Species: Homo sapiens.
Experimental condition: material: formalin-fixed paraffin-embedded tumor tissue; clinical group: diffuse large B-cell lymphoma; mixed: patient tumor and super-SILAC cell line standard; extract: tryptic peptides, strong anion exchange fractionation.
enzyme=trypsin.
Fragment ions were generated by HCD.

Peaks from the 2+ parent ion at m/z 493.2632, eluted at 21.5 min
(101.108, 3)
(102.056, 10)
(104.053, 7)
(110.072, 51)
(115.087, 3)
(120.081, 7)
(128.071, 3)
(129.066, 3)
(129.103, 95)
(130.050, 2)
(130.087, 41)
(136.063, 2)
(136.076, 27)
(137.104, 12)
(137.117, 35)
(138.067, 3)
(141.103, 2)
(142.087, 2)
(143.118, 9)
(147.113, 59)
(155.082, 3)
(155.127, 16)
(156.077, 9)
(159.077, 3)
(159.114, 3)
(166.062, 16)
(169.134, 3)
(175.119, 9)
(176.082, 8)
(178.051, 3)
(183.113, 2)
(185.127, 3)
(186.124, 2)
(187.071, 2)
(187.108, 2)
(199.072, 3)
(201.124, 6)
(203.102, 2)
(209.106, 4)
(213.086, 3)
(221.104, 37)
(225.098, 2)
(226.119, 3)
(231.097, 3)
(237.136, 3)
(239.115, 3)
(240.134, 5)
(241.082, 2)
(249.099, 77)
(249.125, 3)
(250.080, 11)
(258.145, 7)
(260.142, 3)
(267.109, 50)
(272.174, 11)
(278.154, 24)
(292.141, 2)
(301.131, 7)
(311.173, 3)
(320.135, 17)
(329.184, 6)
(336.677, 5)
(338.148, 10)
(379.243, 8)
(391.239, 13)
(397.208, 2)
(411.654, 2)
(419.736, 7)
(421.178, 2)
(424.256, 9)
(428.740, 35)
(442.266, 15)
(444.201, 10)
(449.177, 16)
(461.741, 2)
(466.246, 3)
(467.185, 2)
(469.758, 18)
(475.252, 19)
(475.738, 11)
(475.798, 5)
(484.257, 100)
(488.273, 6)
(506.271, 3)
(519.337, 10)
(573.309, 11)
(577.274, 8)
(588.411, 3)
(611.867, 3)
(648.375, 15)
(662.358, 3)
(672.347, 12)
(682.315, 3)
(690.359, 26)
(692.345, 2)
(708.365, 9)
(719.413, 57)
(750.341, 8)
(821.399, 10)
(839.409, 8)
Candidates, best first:
1) EHAEKLMK (0.99)
PTMs: none
Chemical formula: C42H72N12O13S
Calculated monoisotopic mass: 984.5063 Da
Explained intensity: 64%
Bond coverage: 7 of 7
Protein's organism: Homo sapiens
Precursor neutral mass: 984.512 Da
Stretches of unproven order: none
Marked peaks: 101.108 (imm(K)) | 102.056 (a1) | 104.053 (imm(M)) | 110.072 (imm(H)) | 129.103 (y1-H2O) | 130.087 (y1-NH3) | 147.113 (y1) | 209.106 (int HA) | 239.115 (a2) | 240.134 (int EK-H2O) | 249.099 (b2-H2O) | 258.145 (int EK) | 260.142 (y2-H2O) | 267.109 (b2) | 278.154 (y2) | 311.173 (int AEK-H2O) | 320.135 (b3-H2O) | 329.184 (int AEK) | 338.148 (b3) | 391.239 (y3) | 419.736 (y7-H2O^2+) | 428.740 (y7^2+) | 442.266 (int AEKL) | 449.177 (b4-H2O) | 467.185 (b4) | 484.257 (precursor-H2O^2+) | 519.337 (y4) | 577.274 (b5-H2O) | 648.375 (y5) | 690.359 (b6-H2O) | 708.365 (b6) | 719.413 (y6) | 821.399 (b7-H2O) | 839.409 (b7)